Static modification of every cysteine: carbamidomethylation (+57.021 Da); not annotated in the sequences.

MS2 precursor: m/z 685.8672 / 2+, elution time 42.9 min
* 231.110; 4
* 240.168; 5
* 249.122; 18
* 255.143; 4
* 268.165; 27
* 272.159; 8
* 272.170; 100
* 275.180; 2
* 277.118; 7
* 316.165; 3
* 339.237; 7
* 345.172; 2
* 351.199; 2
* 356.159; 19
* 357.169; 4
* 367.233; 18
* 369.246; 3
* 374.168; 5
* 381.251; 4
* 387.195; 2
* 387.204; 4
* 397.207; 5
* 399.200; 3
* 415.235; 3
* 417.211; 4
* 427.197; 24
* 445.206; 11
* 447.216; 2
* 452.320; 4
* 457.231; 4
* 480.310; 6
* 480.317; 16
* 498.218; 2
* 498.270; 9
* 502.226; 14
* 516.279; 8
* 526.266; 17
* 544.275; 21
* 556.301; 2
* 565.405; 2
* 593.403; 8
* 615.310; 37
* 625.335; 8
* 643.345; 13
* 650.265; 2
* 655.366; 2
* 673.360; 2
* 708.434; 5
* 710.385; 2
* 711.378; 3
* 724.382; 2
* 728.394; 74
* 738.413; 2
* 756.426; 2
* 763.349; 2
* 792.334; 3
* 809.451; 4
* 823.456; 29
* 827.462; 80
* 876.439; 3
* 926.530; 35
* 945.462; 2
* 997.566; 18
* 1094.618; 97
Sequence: EFPAVVLLDDPR, probability 99%
Mass error: -3.1 ppm
Bond coverage: 9 of 11
Protein: DegP/HtrA-family serine protease (CCNA_01341, A0A0H3C696)
Species: Caulobacter vibrioides
Measured neutral mass: 1369.720 Da
Peak assignments:
mz,ion
272.170,y2+
1094.618,y10+
827.462,y7+
728.394,y6+
615.310,y5+
926.530,y8+
268.165,int. PAV
427.197,b4-H2O+
544.275,b5+
356.159,b3-H2O+
249.122,a2+
997.566,y9+
367.233,int. PAVV
526.266,b5-H2O+
480.317,int. PAVVL
502.226,y4+
643.345,b6+
445.206,b4+
625.335,b6-H2O+
516.279,a5+
593.403,int. PAVVLL
277.118,b2+
374.168,b3+
417.211,a4+
457.231,int. LLDD
255.143,y2-NH3+
809.451,y7-H2O+
316.165,int. FPA
415.235,int. FPAV
387.195,y3+
756.426,b7+
738.413,b7-H2O+
710.385,y6-H2O+

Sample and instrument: The material is from Caulobacter vibrioides NA1000. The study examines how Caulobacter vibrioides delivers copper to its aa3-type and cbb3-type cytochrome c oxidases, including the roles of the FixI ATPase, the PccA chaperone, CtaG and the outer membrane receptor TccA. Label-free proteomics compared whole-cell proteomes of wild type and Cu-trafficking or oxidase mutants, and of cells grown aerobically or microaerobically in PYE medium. Proteolysis: trypsin. Acquisition was done on timsTOF Pro.